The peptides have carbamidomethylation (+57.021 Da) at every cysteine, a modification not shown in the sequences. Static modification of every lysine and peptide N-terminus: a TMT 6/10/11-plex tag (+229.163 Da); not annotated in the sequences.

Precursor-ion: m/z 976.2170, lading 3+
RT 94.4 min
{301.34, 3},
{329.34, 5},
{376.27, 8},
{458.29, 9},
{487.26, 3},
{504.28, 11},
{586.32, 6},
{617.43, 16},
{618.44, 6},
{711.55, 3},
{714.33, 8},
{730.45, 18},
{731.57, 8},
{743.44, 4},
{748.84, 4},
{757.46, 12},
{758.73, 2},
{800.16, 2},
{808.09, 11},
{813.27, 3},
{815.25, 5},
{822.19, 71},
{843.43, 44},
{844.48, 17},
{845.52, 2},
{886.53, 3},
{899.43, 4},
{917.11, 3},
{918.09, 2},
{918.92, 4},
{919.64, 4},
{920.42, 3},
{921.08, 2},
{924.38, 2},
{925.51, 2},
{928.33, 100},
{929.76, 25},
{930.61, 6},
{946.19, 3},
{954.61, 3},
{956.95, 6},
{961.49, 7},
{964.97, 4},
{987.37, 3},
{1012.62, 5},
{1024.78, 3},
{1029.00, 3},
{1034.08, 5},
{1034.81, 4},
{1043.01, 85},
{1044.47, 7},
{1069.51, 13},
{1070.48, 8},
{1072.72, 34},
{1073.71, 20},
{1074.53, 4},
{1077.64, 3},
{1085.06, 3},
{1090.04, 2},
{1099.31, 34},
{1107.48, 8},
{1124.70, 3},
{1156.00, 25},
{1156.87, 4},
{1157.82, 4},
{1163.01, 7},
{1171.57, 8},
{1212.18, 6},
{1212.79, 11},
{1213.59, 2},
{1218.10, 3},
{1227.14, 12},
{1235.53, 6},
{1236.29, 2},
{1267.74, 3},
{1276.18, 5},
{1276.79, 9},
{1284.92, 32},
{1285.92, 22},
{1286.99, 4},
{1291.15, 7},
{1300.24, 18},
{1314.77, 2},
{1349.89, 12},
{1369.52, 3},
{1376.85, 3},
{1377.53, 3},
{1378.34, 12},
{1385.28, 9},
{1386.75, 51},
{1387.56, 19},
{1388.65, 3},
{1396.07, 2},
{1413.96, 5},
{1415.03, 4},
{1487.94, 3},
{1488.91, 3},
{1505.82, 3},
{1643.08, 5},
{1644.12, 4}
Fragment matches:
mz,ion
376.27,y1+ +K
504.28,y2+ +Q
617.43,y3+ +L
730.45,y4+ +I
1072.72,y7+ +TQI
1284.92,y9+ +PD
929.76,y12++ +SKE
1107.48,y15++ +EPE
329.34,b1+ +V
458.29,b2+ +E
586.32,b3+ +Q
714.33,b4+ +Q
843.43,b5+ +E
1069.51,b7+ +PE
757.46,b9++ +SK
822.19,b10++ +E
928.33,b12++ +PD
1099.31,b15++ +TQI
1156.00,b16++ +I
1212.18,b17++ +L
1276.18,b18++ +Q
487.26,y2-NH3+
954.61,y6-NH3+
1043.01,b14++ or y14++
618.44,y3+ iso1
731.57,y4+ iso1
844.48,b5+ iso1
1070.48,b7+ iso1
1073.71,y7+ iso1
1285.92,y9+ iso1
Best match: VEQQEPESKEPDTQIILQK (confidence 0.99)
Formula: C120[13C]12H219N28[15N]3O42 | Monoisotopic mass: 2925.6268 Da | Error: +0.8 ppm | Matched intensity: 63% | Bond coverage: 13 of 18 | Organism: Paratrimastix pyriformis | Precursor neutral mass: 2925.629 Da | Stretches of unproven order: P6-E7, S8-K9, P11-D12, T13-I15

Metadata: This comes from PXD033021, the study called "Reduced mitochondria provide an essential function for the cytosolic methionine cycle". The biological material was derived from Paratrimastix pyriformis. Sample details: material: cells; tmt channels: differential centrifugation subcellular fractions (LOPIT). The digestion used trypsin. Spectra were acquired by CID fragmentation; the instrument was Orbitrap Fusion. Fragment tolerance: 0.5 m/z.